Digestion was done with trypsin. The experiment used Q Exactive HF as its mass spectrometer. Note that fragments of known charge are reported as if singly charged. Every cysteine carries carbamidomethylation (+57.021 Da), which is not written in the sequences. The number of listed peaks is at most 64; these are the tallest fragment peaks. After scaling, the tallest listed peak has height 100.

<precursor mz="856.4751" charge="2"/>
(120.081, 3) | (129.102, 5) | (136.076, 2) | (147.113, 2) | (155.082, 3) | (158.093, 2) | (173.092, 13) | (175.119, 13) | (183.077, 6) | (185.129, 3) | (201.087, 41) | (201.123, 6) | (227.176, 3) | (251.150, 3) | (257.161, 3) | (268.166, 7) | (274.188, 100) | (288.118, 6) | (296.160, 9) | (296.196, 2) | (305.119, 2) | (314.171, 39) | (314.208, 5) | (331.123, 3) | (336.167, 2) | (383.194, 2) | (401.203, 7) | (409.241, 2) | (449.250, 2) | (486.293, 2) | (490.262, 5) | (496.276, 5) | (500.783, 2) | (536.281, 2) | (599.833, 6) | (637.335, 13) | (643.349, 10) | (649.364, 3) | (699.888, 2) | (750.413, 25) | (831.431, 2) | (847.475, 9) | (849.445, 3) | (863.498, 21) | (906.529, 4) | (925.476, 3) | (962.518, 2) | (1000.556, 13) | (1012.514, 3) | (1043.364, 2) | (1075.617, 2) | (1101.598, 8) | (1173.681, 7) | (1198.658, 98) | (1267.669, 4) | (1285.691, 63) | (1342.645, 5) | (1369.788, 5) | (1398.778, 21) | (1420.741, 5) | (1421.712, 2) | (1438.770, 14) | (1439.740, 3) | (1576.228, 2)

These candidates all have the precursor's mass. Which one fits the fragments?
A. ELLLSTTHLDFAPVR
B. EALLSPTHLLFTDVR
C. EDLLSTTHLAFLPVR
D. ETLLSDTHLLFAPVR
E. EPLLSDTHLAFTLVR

(B)

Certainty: 99%
Fragment annotation:
| m/z | ion |
|---|---|
| 120.081 | imm F |
| 158.093 | y1-NH3 |
| 173.092 | a2 |
| 175.119 | y1 |
| 183.077 | b2-H2O |
| 185.129 | int. AL |
| 201.087 | b2 |
| 201.123 | int. LS |
| 227.176 | int. LL |
| 251.150 | int. HL |
| 257.161 | y2-NH3 |
| 274.188 | y2 |
| 296.160 | b3-H2O |
| 296.196 | int. LLS-H2O |
| 314.171 | b3 |
| 314.208 | int. LLS |
| 336.167 | int. PTH |
| 409.241 | b4-H2O |
| 449.250 | int. PTHL |
| 490.262 | y4 |
| 496.276 | b5-H2O |
| 500.783 | y8(2+) |
| 599.833 | y10(2+) |
| 637.335 | y5 |
| 643.349 | y11(2+) |
| 699.888 | y12(2+) |
| 750.413 | y6 |
| 831.431 | b8-H2O |
| 847.475 | prec-H2O(2+) |
| 849.445 | b8 |
| 863.498 | y7 |
| 1000.556 | y8 |
| 1075.617 | b10 |
| 1101.598 | y9 |
| 1198.658 | y10 |
| 1267.669 | y11-H2O |
| 1285.691 | y11 |
| 1398.778 | y12 |
| 1420.741 | b13-H2O |
| 1438.770 | b13 |